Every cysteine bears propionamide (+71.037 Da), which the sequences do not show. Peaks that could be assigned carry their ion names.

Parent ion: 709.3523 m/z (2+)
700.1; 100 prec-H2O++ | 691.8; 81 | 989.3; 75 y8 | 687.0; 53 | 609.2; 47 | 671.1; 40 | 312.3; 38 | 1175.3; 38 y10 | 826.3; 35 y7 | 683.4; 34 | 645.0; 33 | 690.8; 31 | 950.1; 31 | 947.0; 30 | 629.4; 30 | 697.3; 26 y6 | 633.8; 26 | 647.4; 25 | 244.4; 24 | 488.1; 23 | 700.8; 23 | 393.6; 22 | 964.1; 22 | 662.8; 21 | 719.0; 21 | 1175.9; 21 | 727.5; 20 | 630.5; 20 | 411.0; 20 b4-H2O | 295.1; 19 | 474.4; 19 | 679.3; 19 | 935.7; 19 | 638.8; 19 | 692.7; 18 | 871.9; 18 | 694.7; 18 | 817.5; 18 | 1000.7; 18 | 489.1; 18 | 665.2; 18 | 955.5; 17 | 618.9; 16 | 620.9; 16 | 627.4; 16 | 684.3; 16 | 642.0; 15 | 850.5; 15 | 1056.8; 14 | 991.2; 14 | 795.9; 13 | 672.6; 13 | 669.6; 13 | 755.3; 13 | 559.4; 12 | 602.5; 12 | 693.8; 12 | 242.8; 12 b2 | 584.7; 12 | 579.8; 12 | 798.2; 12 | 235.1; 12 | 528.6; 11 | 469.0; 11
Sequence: NQSVYENEPLPK (confidence 98%)
PTMs: none
Chemical formula: C62H96N16O22
Mass error: +1.1 ppm
Explained intensity: 20%
Bond coverage: 4 of 11
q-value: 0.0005
Protein match: MBG domain-containing protein (CPZ25_016610, A0A4P9CD78)
Location: 367-378
Stretches of unproven order: N1-Q2, S3-V4, N7-K12

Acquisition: Material from Eubacterium maltosivorans was analysed. Sample details: material: cells; time: late exponential phase. Protease: trypsin. Run on LTQ Orbitrap, fragmented with CID. Low-resolution MS/MS; allow 0.5 m/z on fragment masses.